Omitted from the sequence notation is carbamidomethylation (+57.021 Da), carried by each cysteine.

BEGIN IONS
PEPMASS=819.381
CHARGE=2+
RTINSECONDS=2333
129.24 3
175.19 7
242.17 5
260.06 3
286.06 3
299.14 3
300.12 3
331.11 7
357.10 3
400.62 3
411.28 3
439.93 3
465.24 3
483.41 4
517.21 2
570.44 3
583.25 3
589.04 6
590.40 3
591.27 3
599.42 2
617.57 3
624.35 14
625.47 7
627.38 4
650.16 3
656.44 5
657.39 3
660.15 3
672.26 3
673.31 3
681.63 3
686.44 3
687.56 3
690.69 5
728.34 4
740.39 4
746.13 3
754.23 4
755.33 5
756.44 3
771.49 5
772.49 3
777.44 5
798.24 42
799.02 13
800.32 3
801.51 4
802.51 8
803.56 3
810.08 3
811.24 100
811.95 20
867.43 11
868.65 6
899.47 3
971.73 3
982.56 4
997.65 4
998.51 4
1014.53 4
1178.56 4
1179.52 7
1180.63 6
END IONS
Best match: [+43.0058]-VREVEDQDGSYAAR 35%
Observed mass: 1636.747 Da
What each peak is: 175.19 is y(1) | 411.28 is b(3)-NH3 | 624.35 is y(6) | 625.47 is y(6)+i | 656.44 is b(5) | 657.39 is b(5)+i | 771.49 is b(6) | 772.49 is b(6)+i | 811.24 is p-NH3^2 | 867.43 is y(8) | 899.47 is b(7) | 982.56 is y(9) | 1014.53 is b(8)

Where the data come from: Derived from Methylorubrum extorquens PA1. Sample conditions: strain: PA1; material: bacterial cells. Enzymatic digestion was performed using trypsin. Fragment spectra were generated by HCD and measured on Orbitrap Fusion. Fragments were measured at unit resolution, so match them within 0.5 m/z.